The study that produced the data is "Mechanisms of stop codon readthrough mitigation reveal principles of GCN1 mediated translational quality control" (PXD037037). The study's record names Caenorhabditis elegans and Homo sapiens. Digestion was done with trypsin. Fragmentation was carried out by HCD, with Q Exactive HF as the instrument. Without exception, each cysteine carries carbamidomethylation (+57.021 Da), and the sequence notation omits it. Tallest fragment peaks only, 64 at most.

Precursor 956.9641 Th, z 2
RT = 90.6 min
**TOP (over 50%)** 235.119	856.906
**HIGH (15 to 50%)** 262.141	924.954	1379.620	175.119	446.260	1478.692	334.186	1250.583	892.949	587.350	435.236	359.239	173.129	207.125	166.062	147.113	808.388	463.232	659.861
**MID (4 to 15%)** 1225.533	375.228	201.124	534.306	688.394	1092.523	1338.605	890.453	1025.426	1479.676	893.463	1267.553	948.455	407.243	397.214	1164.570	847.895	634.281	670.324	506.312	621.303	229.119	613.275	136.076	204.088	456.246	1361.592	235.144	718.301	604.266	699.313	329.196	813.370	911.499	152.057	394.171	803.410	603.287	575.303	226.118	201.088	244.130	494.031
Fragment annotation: y1 at 147.113, y2 at 262.141, y3 at 375.228, y4 at 446.260, y5 at 575.303, y6 at 688.394, y7 at 803.410, y8 at 890.453, y10 at 1092.523, y12 at 1250.583, y13 at 1379.620, y14 at 1478.692, y15^2+ at 808.388, y16^2+ at 856.906, b2 at 201.124, b4 at 435.236, b5 at 534.306, b12 at 1225.533, b12^2+ at 613.275, b13 at 1338.605, y2-H2O at 244.130, y13-H2O at 1361.592, y16-H2O^2+ at 847.895, b12-H2O^2+ at 604.266, a2 at 173.129, a4 at 407.243, a5 at 506.312, precursor-NH3^2+ at 948.455, int(EA) at 201.088, int(PH-CO) at 207.125, int(VE) at 229.119, int(PH) at 235.119, int(PHV) at 334.186, int(PHVE) at 463.232, int(PHVESA) at 621.303
Candidate sequences:
- SLPHVESASDSDLEAIDK (confident, 99%)
Formula: C80H129N21O33; Calculated monoisotopic mass: 1911.9062 Da; Error: +3.9 ppm; Organism: Caenorhabditis elegans; Observed mass: 1911.914 Da; Order taken from the database: S1-L2, S7-A8, S9-D10